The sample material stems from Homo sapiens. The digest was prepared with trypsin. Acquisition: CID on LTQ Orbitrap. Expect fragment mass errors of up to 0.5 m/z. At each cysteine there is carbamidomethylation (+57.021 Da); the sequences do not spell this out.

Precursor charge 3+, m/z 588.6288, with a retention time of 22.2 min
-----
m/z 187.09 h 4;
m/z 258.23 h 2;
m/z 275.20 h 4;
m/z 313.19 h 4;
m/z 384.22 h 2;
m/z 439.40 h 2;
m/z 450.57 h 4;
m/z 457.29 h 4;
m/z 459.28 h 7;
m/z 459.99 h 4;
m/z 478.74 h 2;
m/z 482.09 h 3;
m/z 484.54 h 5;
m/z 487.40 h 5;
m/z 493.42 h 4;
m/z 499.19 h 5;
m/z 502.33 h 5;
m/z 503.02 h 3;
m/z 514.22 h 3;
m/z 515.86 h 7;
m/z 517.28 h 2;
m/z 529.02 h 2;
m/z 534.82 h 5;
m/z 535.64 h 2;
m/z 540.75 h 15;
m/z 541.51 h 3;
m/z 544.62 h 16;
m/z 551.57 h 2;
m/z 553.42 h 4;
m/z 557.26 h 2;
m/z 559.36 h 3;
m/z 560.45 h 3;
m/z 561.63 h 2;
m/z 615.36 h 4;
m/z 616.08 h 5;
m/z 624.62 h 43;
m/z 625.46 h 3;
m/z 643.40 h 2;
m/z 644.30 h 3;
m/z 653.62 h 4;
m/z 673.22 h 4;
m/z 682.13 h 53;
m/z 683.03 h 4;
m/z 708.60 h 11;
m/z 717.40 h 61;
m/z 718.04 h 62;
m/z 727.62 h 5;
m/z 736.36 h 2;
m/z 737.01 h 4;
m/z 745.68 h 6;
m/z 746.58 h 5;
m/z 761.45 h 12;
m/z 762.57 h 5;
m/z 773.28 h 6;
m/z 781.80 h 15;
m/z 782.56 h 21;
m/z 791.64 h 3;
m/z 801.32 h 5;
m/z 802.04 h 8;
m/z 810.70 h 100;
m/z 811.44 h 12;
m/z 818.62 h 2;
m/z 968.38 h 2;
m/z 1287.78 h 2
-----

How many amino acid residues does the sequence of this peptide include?
The peptide has 16 residues.

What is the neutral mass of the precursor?
Applying (m/z − 1.00728) × 3 yields 1762.865 Da.

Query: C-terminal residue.
Lysine (K).

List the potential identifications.
GSGEADCGLRPLFEKK
Assignment confidence: very strong
Close rivals: none in contention

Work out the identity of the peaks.
275.20 (y2) | 313.19 (b4-H2O) | 384.22 (b5-H2O) | 499.19 (b6-H2O) | 502.33 (b10 2+) | 517.28 (b6) | 540.75 (y14 3+) | 544.62 (y9 2+) | 624.62 (y10 2+) | 682.13 (y11 2+) | 708.60 (y12-H2O 2+) | 717.40 (y12 2+) | 761.45 (y6) | 762.57 (y6 iso1) | 781.80 (y13 2+) | 810.70 (y14 2+)

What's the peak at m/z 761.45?
The ion at m/z 761.45 is y6, corresponding to the last 6 residues (PLFEKK), charge 1+.